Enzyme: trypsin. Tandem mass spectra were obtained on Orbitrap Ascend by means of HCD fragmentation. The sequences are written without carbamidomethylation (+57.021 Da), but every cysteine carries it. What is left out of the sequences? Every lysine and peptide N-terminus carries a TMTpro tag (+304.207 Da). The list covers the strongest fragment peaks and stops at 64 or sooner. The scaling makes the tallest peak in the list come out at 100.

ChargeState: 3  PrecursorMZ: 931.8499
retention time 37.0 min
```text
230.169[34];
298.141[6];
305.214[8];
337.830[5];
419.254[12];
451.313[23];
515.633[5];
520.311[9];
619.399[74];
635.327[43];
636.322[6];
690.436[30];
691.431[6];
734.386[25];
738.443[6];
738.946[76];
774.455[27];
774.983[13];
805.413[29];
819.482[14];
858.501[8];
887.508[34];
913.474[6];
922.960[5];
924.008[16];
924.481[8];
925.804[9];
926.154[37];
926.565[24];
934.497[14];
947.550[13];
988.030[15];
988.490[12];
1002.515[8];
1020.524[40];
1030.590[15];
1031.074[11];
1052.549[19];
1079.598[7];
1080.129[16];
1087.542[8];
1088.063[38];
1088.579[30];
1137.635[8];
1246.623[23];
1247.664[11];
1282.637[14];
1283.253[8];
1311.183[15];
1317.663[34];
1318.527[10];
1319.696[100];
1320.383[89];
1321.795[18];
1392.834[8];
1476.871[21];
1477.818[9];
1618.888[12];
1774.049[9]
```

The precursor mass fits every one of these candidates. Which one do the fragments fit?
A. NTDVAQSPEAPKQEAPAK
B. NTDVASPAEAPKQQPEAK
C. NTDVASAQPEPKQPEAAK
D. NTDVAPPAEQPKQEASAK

A

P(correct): 0.99
What each peak is: y1 (451.313); y3 (619.399); y4 (690.436); y5 (819.482); y6 (947.550); y8 (1476.871); y8++ (738.946); y9++ (774.455); y11 (1774.049); y11++ (887.508); y14++ (1030.590); y15++ (1080.129); y16++ (1137.635); b1 (419.254); b2 (520.311); b3 (635.327); b4 (734.386); b7 (1020.524); b9 (1246.623); b10 (1317.663); b12++ (924.008); b13++ (988.030); b14++ (1052.549); b15++ (1088.063); b7-H2O (1002.515); whole tag (305.214)